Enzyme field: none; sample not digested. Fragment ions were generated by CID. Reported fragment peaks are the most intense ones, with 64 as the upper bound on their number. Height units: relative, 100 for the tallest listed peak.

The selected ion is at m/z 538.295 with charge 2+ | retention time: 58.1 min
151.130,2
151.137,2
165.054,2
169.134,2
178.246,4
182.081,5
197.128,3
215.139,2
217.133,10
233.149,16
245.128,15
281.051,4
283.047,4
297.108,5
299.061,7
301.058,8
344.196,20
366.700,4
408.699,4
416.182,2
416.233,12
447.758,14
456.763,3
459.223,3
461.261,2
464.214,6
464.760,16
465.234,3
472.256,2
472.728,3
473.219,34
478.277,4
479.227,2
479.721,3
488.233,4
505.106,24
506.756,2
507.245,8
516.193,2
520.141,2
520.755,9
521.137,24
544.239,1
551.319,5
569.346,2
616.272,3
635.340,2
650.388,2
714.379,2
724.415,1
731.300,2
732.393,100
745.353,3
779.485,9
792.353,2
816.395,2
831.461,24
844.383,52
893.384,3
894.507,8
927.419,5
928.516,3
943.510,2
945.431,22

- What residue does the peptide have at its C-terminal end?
  Residue: tyrosine (Y).

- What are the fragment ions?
  182.081,y1 +Y
297.108,y2 +D
507.245,y4 +PI
635.340,y5 +K
732.393,y6 +P
366.700,y6^2+
831.461,y7 +V
416.233,y7^2+
928.516,y8 +P
464.760,y8^2+
245.128,b2 +FP
344.196,b3 +V
569.346,b5 +PK
779.485,b7 +PI
894.507,b8 +D
447.758,b8^2+
714.379,y6-H2O
217.133,a2
169.134,internal-PV-CO
197.128,internal-PV
551.319,internal-PKPID

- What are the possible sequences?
  FPVPKPIDY
Match confidence: secure
Alternatives: none in contention
Probably mixed in: SHLDYDITL (2+, m/z 538.77): y2 233.149, y4 461.261, b5 616.272, b6 731.300, b7 844.383, b8 945.431